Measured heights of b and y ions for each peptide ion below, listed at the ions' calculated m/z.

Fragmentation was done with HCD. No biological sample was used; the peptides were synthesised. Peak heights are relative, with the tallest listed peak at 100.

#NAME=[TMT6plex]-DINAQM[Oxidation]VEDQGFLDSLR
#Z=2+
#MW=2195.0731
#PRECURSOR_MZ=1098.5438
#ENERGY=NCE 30
m/e	abundance %	Annotation
175.119	26	y1+
288.203	4	y2+
345.197	51	b1+
375.235	100	y3+
458.281	30	b2+
490.262	12	y4+
572.324	29	b3+
603.346	8	y5+
643.361	29	b4+
750.414	4	y6+
771.420	30	b5+
807.436	13	y7+
918.455	21	b6+
926.449	2	y16++
935.495	81	y8+
1017.524	11	b7+
1050.521	22	y9+
1146.566	9	b8+
1179.564	15	y10+
1261.593	34	b9+
1278.632	11	y11+
1389.652	3	b10+
1425.668	4	y12+
1553.726	4	y13+
1624.764	3	y14+
1738.807	4	y15+
1821.853	7	b14+
1851.891	4	y16+

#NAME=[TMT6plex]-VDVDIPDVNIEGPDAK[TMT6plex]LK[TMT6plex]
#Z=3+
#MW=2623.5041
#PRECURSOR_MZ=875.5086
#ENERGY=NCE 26
m/e	abundance %	Annotation
329.239	20	b1+
376.276	22	y1+
444.266	32	b2+
459.331	100	y4++
489.360	11	y2+
543.334	11	b3+
565.371	22	y6++
593.882	97	y7++
658.361	69	b4+
771.445	60	b5+
771.966	18	y10++
821.501	72	y11++
927.540	68	y13++
983.525	27	b7+
984.083	50	y14++
1041.596	11	y15++
1091.130	21	y16++
1129.734	8	y6+
1148.644	24	y17++
1186.756	20	y7+
1196.636	11	b9+

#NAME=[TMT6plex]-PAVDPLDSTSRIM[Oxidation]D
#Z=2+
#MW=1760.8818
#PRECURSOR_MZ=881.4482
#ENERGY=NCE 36
m/e	abundance %	Annotation
281.080	2	y2+
394.164	2	y3+
398.260	25	b2+
497.328	17	b3+
612.355	100	b4+
684.870	10	b11++
709.408	3	b5+
741.412	4	b12++
814.929	4	b13++
822.492	4	b6+
825.377	13	y7+
937.519	19	b7+
940.404	1	y8+
1024.551	2	b8+
1125.599	1	b9+
1150.541	17	y10+
1212.631	1	b10+
1265.568	1	y11+

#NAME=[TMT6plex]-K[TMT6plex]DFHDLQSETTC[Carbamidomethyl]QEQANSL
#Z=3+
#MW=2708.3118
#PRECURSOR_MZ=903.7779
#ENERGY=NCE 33
m/e	abundance %	Annotation
110.071	7	H immonium
132.102	8	y1+
219.134	39	y2+
294.218	2	b1++
333.177	13	y3+
351.731	27	b2++
404.214	4	y4+
425.265	4	b3++
493.795	20	b4++
532.273	5	y5+
551.308	100	b5++
587.428	9	b1+
607.850	39	b6++
661.315	1	y6+
671.880	71	b7++
702.455	34	b2+
715.396	18	b8++
779.917	52	b9++
830.441	33	b10++
849.523	5	b3+
880.965	23	b11++
960.980	11	b12++
986.582	7	b4+
1025.009	16	b13++
1089.531	22	b14++
1101.609	15	b5+
1153.560	10	b15++
1214.693	4	b6+
1342.752	4	b7+

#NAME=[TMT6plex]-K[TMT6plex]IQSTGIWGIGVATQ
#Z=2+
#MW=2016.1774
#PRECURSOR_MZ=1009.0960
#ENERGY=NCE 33
m/e	abundance %	Annotation
147.076	16	y1+
248.124	23	y2+
319.161	8	y3+
418.230	1	y4+
475.251	4	y5+
587.428	10	b1+
588.335	2	y6+
593.882	42	b7++
645.357	3	y7+
686.921	29	b8++
700.512	5	b2+
715.432	100	b9++
771.974	42	b10++
800.485	89	b11++
828.571	7	b3+
831.436	3	y8+
850.019	30	b12++
885.538	16	b13++
915.603	4	b4+
936.061	5	b14++
1016.650	4	b5+
1073.672	8	b6+
1186.756	17	b7+
1372.835	7	b8+
1429.857	7	b9+
1542.941	6	b10+
1599.962	3	b11+
1699.031	1	b12+

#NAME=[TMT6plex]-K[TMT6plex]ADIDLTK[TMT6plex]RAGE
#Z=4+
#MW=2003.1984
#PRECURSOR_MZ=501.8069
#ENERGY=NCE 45
m/e	abundance %	Annotation
148.060	9	y1+
205.082	9	y2+
294.218	9	b1++
329.736	5	b2++
387.250	100	b3++
395.243	2	y5++
432.220	4	y4+
443.792	12	b4++
445.766	3	y6++
501.305	98	b5++
502.309	77	y7++
525.002	7	b8+++
557.847	9	b6++
559.822	4	y8++
608.371	3	b7++
616.364	61	y9++
673.878	2	y10++
709.396	5	y11++
773.492	5	b3+
1003.610	2	y7+
1118.637	1	y8+

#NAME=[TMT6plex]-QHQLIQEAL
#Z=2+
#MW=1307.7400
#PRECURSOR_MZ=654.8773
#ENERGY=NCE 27
m/e	abundance %	Annotation
132.102	4	y1+
203.139	5	y2+
332.182	4	y3+
358.229	3	b1+
368.719	35	b4++
425.261	25	b5++
460.240	10	y4+
489.290	53	b6++
495.288	9	b2+
553.811	100	b7++
573.324	2	y5+
589.330	60	b8++
623.346	10	b3+
736.430	16	b4+
849.514	27	b5+
977.573	5	b6+
1106.616	1	b7+

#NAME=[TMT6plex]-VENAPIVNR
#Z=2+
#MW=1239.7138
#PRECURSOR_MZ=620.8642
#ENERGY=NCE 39
m/e	abundance %	Annotation
175.119	56	y1+
289.162	10	y2+
329.239	31	b1+
388.230	7	y3+
458.281	27	b2+
501.314	2	y4+
572.324	51	b3+
598.367	25	y5+
643.361	100	b4+
669.404	17	y6+
740.414	12	b5+
783.447	22	y7+
853.498	41	b6+
912.490	32	y8+
952.567	8	b7+

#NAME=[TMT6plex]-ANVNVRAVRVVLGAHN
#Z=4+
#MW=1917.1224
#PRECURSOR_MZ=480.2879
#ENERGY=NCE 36
m/e	abundance %	Annotation
133.061	23	y1+
270.120	8	y2+
301.207	3	b1+
398.178	3	y4+
403.917	11	b9+++
415.250	14	b2+
436.940	2	b10+++
442.269	4	b6++
469.963	2	b11+++
477.788	1	b7++
507.658	2	b12+++
511.262	4	y5+
514.319	6	b3+
518.307	2	y10++
526.665	44	b13+++
550.344	100	b14+++
596.030	14	b15+++
596.357	22	y11++
610.331	1	y6+
628.362	5	b4+
789.494	6	b13++
825.012	5	b14++

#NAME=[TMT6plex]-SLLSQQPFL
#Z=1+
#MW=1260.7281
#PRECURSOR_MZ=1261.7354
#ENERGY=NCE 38
m/e	abundance %	Annotation
279.170	13	y2+
317.202	66	b1+
376.223	9	y3+
430.286	100	b2+
543.370	81	b3+
630.402	62	b4+
758.461	50	b5+
886.520	30	b6+
1130.641	3	b8+

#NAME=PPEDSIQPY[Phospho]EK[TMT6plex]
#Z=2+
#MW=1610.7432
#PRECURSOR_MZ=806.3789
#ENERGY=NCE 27
m/e	abundance %	Annotation
195.113	3	b2+
324.155	7	b3+
376.276	14	y1+
439.182	29	b4+
505.318	3	y2+
526.214	7	b5+
639.298	35	b6+
748.348	4	y3+
757.852	47	y10++
767.357	59	b7+
845.401	100	y4+
1086.543	4	y6+
1173.575	12	y7+
1288.602	3	y8+

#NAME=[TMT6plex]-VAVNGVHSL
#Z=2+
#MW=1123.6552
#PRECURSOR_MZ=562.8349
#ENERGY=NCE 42
m/e	abundance %	Annotation
110.071	100	H immonium
132.102	1	y1+
219.134	3	y2+
329.239	16	b1+
356.193	10	y3+
400.276	23	b2+
453.772	2	b7++
497.288	2	b8++
499.344	20	b3+
613.387	18	b4+
670.409	64	b5+
769.477	22	b6+

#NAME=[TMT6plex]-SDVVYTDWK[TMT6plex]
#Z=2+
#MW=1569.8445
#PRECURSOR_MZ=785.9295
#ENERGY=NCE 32
m/e	abundance %	Annotation
317.202	28	b1+
376.276	55	y1+
432.229	83	b2+
531.298	49	b3+
562.355	100	y2+
630.366	51	b4+
677.382	16	y3+
778.430	25	y4+
793.429	23	b5+
894.477	8	b6+
941.493	37	y5+
1009.504	63	b7+
1040.561	20	y6+
1139.630	22	y7+
1195.583	12	b8+
1254.657	10	y8+

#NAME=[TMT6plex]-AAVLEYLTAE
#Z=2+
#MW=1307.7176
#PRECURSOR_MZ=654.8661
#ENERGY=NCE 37
m/e	abundance %	Annotation
148.060	9	y1+
219.098	8	y2+
301.207	3	b1+
320.145	1	y3+
372.244	7	b2+
471.313	22	b3+
584.397	24	b4+
713.440	100	b5+
876.503	47	b6+
989.587	5	b7+